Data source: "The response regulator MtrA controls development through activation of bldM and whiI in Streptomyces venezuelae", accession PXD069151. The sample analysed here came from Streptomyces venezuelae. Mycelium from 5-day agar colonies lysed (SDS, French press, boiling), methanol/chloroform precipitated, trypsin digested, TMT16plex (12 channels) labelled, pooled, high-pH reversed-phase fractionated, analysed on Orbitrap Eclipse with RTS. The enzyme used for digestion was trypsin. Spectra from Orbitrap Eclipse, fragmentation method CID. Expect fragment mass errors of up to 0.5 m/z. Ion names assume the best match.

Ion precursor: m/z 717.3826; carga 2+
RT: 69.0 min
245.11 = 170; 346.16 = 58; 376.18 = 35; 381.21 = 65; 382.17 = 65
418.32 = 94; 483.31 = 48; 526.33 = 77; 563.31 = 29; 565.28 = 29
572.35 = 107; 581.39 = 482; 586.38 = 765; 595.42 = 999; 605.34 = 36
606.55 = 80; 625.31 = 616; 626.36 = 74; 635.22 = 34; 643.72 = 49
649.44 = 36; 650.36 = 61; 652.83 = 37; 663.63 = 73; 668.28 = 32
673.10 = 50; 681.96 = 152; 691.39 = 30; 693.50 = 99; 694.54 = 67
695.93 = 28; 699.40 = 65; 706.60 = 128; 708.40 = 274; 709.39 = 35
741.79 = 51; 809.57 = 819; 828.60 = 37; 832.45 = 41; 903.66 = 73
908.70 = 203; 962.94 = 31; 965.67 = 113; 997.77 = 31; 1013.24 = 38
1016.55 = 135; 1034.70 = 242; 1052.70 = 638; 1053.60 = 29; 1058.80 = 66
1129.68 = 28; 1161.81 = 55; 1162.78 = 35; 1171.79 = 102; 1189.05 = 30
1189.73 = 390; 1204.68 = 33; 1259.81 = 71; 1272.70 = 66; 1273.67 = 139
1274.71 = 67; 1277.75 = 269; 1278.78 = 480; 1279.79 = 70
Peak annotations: y2 +PE 245.11; y3 +H 382.17; y5 +GS 526.33; y6 +V 625.31; y9 +YLD 1016.55; b1 +(+304.21)-L 418.32; b2 +Y 581.39; b3 +L 694.54; b4 +D 809.57; b5 +V 908.70; b6 +G 965.67; b7 +S 1052.70; b8 +H 1189.73; b8(2+) 595.42; b7-H2O 1034.70; b8-H2O 1171.79; a8 1161.81; precursor-H2O(2+) 708.40; y6 iso1 626.36; b7 iso1 1053.60
Leading candidate: (+304.21)-LYLDVGSHPE, 99%
Modified residues: a TMTpro tag on the N-terminus | Elemental formula: C59[13C]7H101N13[15N]2O20 | Mass error: -1.1 ppm | Explained intensity: 60% | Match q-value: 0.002 | From protein: Pup--protein ligase (pafA, A0A5P2AYB8) | Taxon: Streptomyces venezuelae | Neutral mass: 1432.751 Da | Termini: one end was not made by the enzyme